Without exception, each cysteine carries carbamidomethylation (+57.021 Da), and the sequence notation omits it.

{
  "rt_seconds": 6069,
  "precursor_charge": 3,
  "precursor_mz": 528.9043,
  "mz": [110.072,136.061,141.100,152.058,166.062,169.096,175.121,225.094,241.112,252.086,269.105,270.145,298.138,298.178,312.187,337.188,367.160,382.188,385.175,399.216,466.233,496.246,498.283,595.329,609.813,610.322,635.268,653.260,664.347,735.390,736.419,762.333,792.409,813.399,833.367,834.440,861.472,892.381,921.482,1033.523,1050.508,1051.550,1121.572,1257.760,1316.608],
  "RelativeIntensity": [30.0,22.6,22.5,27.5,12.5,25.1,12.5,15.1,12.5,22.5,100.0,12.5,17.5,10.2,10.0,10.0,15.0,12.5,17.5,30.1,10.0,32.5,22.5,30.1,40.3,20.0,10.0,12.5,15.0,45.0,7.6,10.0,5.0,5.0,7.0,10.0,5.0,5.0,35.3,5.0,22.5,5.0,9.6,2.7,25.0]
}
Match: MHPAESVAS[+79.9663]PVSHR [0.99]
Modified residues: phosphorylation on S9; Chemical formula: C63H102N21O23PS; Monoisotopic mass: 1583.6916 Da; Matched intensity: 65%; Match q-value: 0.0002; Observed mass: 1583.691 Da; Residues the ladder does not order: M1-H2, P3-S6, S12-H13
Peak assignments: 175.121: y1, 399.216: y3, 498.283: y4, 595.329: y5, 762.333: y6, 833.367: y7, 1316.608: y12, 269.105: b2, 653.260: b6, 382.188: y3-NH3, 664.347: y6-H3PO4, 735.390: y7-H3PO4, 921.482: y9-H3PO4, 1121.572: y11-H3PO4, 609.813: y12-H3PO4 2+, 635.268: b6-H2O, 892.381: b9-H3PO4, 241.112: a2, 496.246: precursor-H3PO4 3+, 169.096: internal PA, 385.175: internal PAES, 110.072: immonium H

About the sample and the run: This sample is of Arabidopsis thaliana origin. Proteins were cut into peptides with trypsin. Acquired on TripleTOF 5600.